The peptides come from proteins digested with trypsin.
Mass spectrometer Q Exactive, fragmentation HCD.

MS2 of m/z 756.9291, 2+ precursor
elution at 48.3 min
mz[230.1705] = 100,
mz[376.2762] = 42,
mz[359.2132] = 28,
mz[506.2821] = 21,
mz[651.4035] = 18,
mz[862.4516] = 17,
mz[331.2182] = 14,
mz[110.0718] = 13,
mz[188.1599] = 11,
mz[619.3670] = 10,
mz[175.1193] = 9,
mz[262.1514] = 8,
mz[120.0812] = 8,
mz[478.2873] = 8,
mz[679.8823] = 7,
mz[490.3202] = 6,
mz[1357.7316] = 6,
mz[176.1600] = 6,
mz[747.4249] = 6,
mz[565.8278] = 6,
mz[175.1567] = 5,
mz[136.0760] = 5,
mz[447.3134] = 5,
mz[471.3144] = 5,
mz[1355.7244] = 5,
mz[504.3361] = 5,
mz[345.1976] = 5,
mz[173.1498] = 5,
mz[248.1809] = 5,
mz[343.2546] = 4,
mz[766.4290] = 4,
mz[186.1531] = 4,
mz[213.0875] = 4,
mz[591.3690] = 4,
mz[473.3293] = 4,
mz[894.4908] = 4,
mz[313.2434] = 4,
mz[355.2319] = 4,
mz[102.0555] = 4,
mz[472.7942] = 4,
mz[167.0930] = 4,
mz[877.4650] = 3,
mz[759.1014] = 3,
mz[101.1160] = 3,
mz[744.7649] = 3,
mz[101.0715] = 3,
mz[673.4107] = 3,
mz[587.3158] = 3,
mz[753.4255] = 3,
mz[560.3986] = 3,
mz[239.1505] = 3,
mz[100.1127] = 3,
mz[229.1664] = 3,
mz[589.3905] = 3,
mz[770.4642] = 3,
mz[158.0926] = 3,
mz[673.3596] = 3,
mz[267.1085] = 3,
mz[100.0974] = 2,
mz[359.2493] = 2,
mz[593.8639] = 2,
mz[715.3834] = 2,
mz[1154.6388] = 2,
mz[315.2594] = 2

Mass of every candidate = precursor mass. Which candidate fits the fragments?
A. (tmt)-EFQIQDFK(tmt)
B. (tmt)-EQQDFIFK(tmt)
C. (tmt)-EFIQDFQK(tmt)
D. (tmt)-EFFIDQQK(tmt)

(tmt)-EFIQDFQK(tmt), option C. Per candidate, the matched b and y ions number 6 for A, 3 for B, 11 for C and 7 for D.

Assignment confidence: 0.99
Assignments: imm Q = 101.0715 | imm E = 102.0555 | imm F = 120.0812 | cleaved tag = 230.1705 | a1 = 331.2182 | b1 = 359.2132 | y1-NH3 = 359.2493 | y1 = 376.2762 | a2 = 478.2873 | y2 = 504.3361 | b2 = 506.2821 | a3 = 591.3690 | b3 = 619.3670 | y3 = 651.4035 | b4 = 747.4249 | y4 = 766.4290 | b5 = 862.4516 | y5-NH3 = 877.4650 | y5 = 894.4908 | y7 = 1154.6388